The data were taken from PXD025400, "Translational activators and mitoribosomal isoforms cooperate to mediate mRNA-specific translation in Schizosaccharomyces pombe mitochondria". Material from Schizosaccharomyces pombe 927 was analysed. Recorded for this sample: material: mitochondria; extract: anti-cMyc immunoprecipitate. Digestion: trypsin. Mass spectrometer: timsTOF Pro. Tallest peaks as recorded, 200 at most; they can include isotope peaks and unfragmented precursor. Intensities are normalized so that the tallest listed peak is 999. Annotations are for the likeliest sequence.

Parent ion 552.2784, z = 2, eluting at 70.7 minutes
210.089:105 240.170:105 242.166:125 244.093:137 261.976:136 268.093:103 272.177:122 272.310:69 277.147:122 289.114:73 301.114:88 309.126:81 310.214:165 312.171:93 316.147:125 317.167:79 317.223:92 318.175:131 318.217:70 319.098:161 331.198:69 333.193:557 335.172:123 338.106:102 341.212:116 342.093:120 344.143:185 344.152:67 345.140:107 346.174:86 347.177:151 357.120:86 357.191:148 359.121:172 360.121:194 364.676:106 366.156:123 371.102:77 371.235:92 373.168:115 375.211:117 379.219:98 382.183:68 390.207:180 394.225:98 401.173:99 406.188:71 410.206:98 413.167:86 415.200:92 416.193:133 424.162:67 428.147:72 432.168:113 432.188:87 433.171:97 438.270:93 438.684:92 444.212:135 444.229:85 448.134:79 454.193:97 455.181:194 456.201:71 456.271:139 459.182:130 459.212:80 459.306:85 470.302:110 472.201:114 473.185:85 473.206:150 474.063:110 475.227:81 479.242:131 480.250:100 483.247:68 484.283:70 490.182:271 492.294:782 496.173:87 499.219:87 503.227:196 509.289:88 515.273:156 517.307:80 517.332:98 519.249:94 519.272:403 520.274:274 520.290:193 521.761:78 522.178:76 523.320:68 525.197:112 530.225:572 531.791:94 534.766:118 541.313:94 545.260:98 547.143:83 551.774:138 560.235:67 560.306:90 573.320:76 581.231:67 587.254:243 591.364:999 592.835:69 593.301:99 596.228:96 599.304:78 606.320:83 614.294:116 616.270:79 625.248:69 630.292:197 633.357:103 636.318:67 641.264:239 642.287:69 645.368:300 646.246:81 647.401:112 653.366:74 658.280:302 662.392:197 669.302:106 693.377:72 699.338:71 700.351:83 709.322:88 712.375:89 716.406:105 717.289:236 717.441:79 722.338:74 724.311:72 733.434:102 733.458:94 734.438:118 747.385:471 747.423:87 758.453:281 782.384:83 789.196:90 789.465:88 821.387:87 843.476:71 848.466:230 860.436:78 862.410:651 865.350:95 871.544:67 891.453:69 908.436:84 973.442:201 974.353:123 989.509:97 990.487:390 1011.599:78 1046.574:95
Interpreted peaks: y2 +WK 333.19, y3 +W 519.27, y5 +DI 747.39, y6 +D 862.41, b4 472.20, y7-NH3 973.44, b4-H2O 454.19, b4-NH3 455.18, a4 444.21, y3 13C 520.27
Best match: LQDDIWWK
ID confidence: 0.99
Runners-up: none
Molecular formula: C53H74N12O14; Precursor mass error: -2.3 ppm; Bond coverage: 5 of 7; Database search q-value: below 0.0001; From protein: Ubiquitin carboxyl-terminal hydrolase 11 (ubp11, Q9UUD6); Observed mass: 1102.542 Da; Residues whose order the peaks leave open: L1-Q2, W7-K8